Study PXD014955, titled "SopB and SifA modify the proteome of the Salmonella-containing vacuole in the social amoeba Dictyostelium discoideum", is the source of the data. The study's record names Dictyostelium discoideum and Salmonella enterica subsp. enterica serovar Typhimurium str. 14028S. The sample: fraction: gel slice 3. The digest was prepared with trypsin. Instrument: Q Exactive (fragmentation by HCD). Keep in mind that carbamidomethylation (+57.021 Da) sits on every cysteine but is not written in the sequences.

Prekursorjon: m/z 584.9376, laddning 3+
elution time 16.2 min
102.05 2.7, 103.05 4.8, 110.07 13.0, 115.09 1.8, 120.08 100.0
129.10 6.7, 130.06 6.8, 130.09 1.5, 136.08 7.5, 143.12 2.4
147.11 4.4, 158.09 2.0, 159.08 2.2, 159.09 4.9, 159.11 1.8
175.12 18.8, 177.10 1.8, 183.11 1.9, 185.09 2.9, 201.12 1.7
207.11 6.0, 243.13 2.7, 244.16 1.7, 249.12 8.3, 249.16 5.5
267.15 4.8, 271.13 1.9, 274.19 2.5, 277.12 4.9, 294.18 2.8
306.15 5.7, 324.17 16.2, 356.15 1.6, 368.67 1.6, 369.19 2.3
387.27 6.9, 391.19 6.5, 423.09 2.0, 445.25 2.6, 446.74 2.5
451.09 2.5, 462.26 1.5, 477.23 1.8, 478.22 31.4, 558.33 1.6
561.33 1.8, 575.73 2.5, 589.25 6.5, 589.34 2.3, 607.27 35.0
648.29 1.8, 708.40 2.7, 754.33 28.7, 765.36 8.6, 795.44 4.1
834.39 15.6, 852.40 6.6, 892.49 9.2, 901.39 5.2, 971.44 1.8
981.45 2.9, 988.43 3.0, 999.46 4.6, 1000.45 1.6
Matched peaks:
imm E: 102.05
imm H: 110.07
imm F: 120.08
y1-NH3: 158.09
internal AS: 159.08
imm W: 159.09
a2: 159.11
y1: 175.12
internal PS: 185.09
internal FE-CO: 249.12
internal FE: 277.12
b3-H2O: 306.15
b3: 324.17
y6-H2O++: 368.67
y3: 391.19
y4: 478.22
y5-H2O: 589.25
y5: 607.27
y6: 754.33
b7: 765.36
b8-H2O: 834.39
b8: 852.40
y7: 901.39
b9-H2O: 981.45
y8: 988.43
b9: 999.46
Candidate peptides:
* SVHPSWASFFESSER | confident
Modifications: none
Molecular formula: C79H109N21O25
Theoretical neutral mass: 1751.7903 Da
Precursor mass error: +0.4 ppm
Explained intensity: 74%
Backbone bonds with an ion: 8 of 14
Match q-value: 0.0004
Protein: 2-oxoglutarate dehydrogenase, mitochondrial (ogdh, Q54JE4)
Taxon: Dictyostelium discoideum
Measured neutral mass: 1751.791 Da
Order not fixed by the main ion series: S1-H3, P4-A7, S13-E14